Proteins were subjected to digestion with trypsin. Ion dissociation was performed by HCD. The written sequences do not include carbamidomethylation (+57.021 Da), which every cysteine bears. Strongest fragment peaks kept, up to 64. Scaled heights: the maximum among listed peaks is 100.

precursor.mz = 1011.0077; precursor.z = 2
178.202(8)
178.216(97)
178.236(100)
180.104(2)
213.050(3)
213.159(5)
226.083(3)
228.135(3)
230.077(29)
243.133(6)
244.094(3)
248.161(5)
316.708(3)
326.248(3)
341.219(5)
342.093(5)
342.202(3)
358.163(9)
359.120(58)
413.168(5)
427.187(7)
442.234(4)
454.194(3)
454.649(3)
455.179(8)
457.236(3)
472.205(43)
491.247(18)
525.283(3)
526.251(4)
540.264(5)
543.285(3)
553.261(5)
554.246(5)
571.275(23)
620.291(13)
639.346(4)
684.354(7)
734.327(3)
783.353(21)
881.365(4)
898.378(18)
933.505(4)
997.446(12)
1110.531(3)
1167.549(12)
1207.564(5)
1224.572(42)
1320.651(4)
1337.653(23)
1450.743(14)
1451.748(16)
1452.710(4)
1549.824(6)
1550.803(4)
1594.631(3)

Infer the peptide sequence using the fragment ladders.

At charge 2+, a precursor m/z of 1011.0077 gives a neutral mass of 2020.001 Da.

y series, C-terminal residue first, counted from water plus a proton (19.018):
y2 248.161: +229.143 = possibly K + T (order not shown)
y4 491.247: +243.086 = possibly D + Q, or E + N, or G + W (order not shown)
y5 620.291: +129.044 = E
y6 783.353: +163.062 = Y
y7 898.378: +115.025 = D
y8 997.446: +99.068 = V
y9 1110.531: +113.085 = L/I
y10 1167.549: +57.018 = G
y11 1224.572: +57.023 = G
y12 1337.653: +113.081 = L/I
y13 1450.743: +113.090 = L/I
y14 1549.824: +99.081 = V
Subtract the last y ion from the whole peptide (MH+): 471.18 = an open gap

The b ions, taken from the N-terminus, build up from a proton (1.007):
b2 230.077: +229.070 = possibly D + N (order not shown)
b3 359.120: +129.043 = E
b4 472.205: +113.085 = L/I
b5 571.275: +99.070 = V
b6 684.354: +113.079 = L/I

That gives {229.070}ELVLLGGLVDYE{243.086}{229.143}; these steps do not settle the rest. Leu and Ile weigh the same, so both are written L.

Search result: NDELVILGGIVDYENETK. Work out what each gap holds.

229.070 Da is ND, whose residues add up to 229.070.
243.086 Da is NE, whose residues add up to 243.086.
229.143 Da is TK, whose residues add up to 229.143.
The peptide's calculated mass is 2020.000 Da.

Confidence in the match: very strong
Fragment matches: b3 at 359.120, b4 at 472.205, y11 at 1224.572, b2 at 230.077, y12 at 1337.653, b5 at 571.275, y6 at 783.353, y4 at 491.247, y7 at 898.378, y13 isotope at 1451.748, y13 at 1450.743, y5 at 620.291, y10 at 1167.549, y8 at 997.446, int. DEL at 358.163, b4-NH3 at 455.179, b6 at 684.354, int. EL at 243.133, y14 at 1549.824, b3-NH3 at 342.093, int. ILGG at 341.219, y2 at 248.161, b5-NH3 at 554.246, b5-H2O at 553.261, int. LV at 213.159, y11-NH3 at 1207.564, y7-NH3 at 881.365, y12-NH3 at 1320.651, int. LGG at 228.135, b2-NH3 at 213.050, b4-H2O at 454.194, int. EN at 244.094, int. ELV at 342.202, y9 at 1110.531, int. EN-H2O at 226.083